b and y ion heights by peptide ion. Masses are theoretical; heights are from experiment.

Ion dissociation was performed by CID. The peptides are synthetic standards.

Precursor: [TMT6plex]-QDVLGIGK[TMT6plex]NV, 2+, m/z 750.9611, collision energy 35
358.23 16 b1
473.26 100 b2
572.32 49 b3
589.39 8 y3
635.40 46 b8^2
646.41 58 y4
685.41 48 b4
692.42 98 b9^2
742.43 55 b5
759.49 11 y5
816.51 67 y6
855.51 33 b6
912.54 11 b7
929.60 52 y7
1028.67 71 y8
1143.69 26 y9

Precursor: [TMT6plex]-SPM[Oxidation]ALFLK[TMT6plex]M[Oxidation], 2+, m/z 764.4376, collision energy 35
317.20 39 b1
523.31 13 y2
561.29 6 b3
606.34 30 y8^2
632.33 8 b4
636.40 12 y3
681.91 100 b8^2
745.41 20 b5
783.46 17 y4
892.48 13 b6
896.55 9 y5
967.58 7 y6
1005.56 14 b7
1114.62 1 y7
1211.67 41 y8

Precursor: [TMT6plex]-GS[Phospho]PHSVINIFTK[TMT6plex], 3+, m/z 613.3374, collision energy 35
287.19 2 b1
344.65 10 b4^2
376.28 25 y1
388.17 5 b5^2
426.26 2 y5^2
437.70 15 b6^2
454.19 14 b2
477.32 30 y2
482.81 4 y6^2
494.25 24 b7^2
532.34 5 y7^2
551.24 100 b3
575.86 13 y8^2
607.81 2 b9^2
624.39 56 y3
644.38 6 y9^2
681.34 20 b10^2
688.30 6 b4
692.91 34 y10^2
731.87 11 b11^2
737.48 12 y4
775.33 1 b5
776.41 5 y11^2
851.52 22 y5
874.40 3 b6
964.60 7 y6
987.49 2 b7
1101.53 1 b8
1150.70 2 y8

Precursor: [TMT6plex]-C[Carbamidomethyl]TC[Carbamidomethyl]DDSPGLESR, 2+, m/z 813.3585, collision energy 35
262.15 6 y2
390.20 5 b1
391.19 1 y3
491.25 3 b2
561.30 6 y5
651.28 3 b3
658.35 10 y6
745.38 100 y7
766.31 36 b4
860.41 24 y8
881.33 97 b5
968.37 14 b6
975.44 2 y9
1122.44 3 b8
1135.47 3 y10
1235.52 4 b9
1236.52 7 y11
1364.57 11 b10
1451.60 2 b11

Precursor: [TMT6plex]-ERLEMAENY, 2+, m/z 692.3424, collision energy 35
296.12 3 y2
359.21 3 b1
379.22 6 b4^2
444.74 6 b5^2
480.26 9 b6^2
515.31 6 b2
544.78 47 b7^2
601.81 100 b8^2
628.40 6 b3
757.44 6 b4
888.48 3 b5
959.52 6 b6
1025.47 6 y8
1088.56 12 b7
1202.60 3 b8

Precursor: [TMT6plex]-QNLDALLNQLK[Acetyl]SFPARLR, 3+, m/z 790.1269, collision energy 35
288.20 3 y2
306.70 2 y5^2
358.23 3 b1
380.23 2 y6^2
423.75 4 y7^2
444.30 4 y3
472.27 8 b2
508.80 2 y8^2
565.35 3 y9^2
585.36 4 b3
612.39 9 y5
629.37 4 y10^2
686.40 5 y11^2
700.38 60 b4
742.94 14 y12^2
759.46 11 y6
761.94 16 b11^2
771.42 31 b5
799.48 2 y13^2
805.46 4 b12^2
835.00 100 y14^2
846.49 8 y7
878.99 1 b13^2
884.50 32 b6
892.51 10 y15^2
927.52 3 b14^2
949.05 7 y16^2
963.04 2 b15^2
997.59 24 b7
1006.08 23 y17^2
1016.60 6 y8
1041.09 19 b16^2
1097.63 30 b17^2
1111.63 8 b8
1129.68 3 y9
1239.69 6 b9
1352.77 6 b10
1371.79 2 y11
1522.88 1 b11

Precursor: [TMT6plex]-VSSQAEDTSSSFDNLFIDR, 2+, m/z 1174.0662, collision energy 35
329.24 3 b1
403.23 2 y3
416.27 9 b2
503.30 6 b3
550.30 7 y4
631.36 17 b4
663.38 5 y5
701.34 1 y12^2
702.40 11 b5
758.85 3 y13^2
777.43 78 y6
831.44 26 b6
892.45 10 y7
946.47 100 b7
1009.95 1 y18^2
1039.52 4 y8
1047.52 12 b8
1126.55 12 y9
1134.55 12 b9
1213.58 10 y10
1221.58 7 b10
1300.62 14 y11
1308.61 5 b11
1401.66 80 y12
1455.68 5 b12
1516.69 19 y13
1570.71 65 b13
1645.73 11 y14
1684.75 5 b14
1716.77 12 y15
1797.83 7 b15
1844.83 4 y16
1931.86 7 y17
1944.90 6 b16

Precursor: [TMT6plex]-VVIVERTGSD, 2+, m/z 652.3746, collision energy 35
221.08 2 y2
329.24 50 b1
379.15 3 y4
428.31 46 b2
463.31 35 b6^2
513.83 7 b7^2
535.25 41 y5
541.39 45 b3
542.34 18 b8^2
585.86 37 b9^2
640.46 33 b4
664.29 8 y6
763.36 29 y7
769.50 52 b5
876.44 55 y8
925.60 1 b6
975.51 100 y9

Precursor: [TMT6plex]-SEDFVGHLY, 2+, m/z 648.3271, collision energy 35
294.66 4 y5^2
295.17 2 y2
432.22 3 y3
489.25 3 y4
501.25 78 b7^2
557.79 100 b8^2
561.27 9 b3
588.31 2 y5
708.34 4 b4
735.38 4 y6
807.41 13 b5
850.41 1 y7
864.43 22 b6
1001.49 6 b7

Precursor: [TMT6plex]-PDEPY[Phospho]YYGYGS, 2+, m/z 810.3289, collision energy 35
326.13 6 y3
327.22 3 b1
383.16 11 y4
442.25 6 b2
546.22 13 y5
571.29 18 b3
668.35 10 b4
709.28 58 y6
911.37 16 b5
952.31 3 y7
1049.37 18 y8
1074.44 26 b6
1237.50 44 b7
1293.43 6 y10
1294.52 100 b8
1457.59 15 b9

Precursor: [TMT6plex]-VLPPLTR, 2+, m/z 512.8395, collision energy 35
175.12 15 y1
276.17 2 y2
329.24 58 b1
442.32 100 b2
486.30 5 y4
539.38 8 b3
583.36 78 y5
696.44 69 y6
749.51 36 b5
850.56 21 b6

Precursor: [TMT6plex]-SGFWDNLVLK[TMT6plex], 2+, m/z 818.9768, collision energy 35
317.20 12 b1
374.22 17 b2
376.28 75 y1
489.36 100 y2
521.29 46 b3
588.43 53 y3
660.88 2 y9^2
701.51 20 y4
707.37 31 b4
815.56 2 y5
822.40 40 b5
930.58 33 y6
936.44 29 b6
1049.53 49 b7
1116.66 36 y7
1148.59 64 b8
1261.68 48 b9
1263.73 10 y8
1320.75 19 y9

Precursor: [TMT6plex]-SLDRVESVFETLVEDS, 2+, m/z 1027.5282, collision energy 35
545.31 9 b3
558.32 5 b8^2
562.27 2 y5
631.85 7 b9^2
696.37 15 b10^2
701.41 4 b4
746.90 33 b11^2
755.38 4 y13^2
792.36 5 y7
800.48 4 b5
803.44 36 b12^2
812.89 5 y14^2
852.97 55 b13^2
869.43 9 y15^2
917.49 47 b14^2
929.53 18 b6
939.43 11 y8
975.01 100 b15^2
1115.63 9 b8
1125.53 2 y10
1262.69 5 b9
1391.74 5 b10
1492.78 4 b11
1509.74 7 y13
1605.87 2 b12